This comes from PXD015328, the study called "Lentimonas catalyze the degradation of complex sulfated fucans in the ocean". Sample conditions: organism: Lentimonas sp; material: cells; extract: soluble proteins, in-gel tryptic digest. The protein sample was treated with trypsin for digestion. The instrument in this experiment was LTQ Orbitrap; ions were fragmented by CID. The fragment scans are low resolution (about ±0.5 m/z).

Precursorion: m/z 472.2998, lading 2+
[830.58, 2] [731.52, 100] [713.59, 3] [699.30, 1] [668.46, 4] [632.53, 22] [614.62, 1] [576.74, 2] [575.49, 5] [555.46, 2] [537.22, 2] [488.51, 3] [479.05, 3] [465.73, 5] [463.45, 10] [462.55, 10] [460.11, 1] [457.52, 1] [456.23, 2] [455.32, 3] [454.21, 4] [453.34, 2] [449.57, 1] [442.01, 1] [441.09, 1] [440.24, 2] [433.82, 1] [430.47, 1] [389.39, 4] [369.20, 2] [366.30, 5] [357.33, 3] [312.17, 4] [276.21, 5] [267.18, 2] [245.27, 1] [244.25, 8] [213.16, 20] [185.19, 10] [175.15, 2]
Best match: IVVGSVLTR
Probability: 0.99
Modified residues: none | Precursor mass error: -1.2 ppm | Bond coverage: 6 of 8 | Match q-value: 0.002 | Residues whose order the peaks leave open: I1-V2, T8-R9
Identified fragments: a2 185.19, b2 213.16, y2 276.21, b3 312.17, y7^2+ 366.30, b4 369.20, y3 389.39, y4 488.51, y5 575.49, y6 632.53, b7 668.46, y7-18 713.59, y7 731.52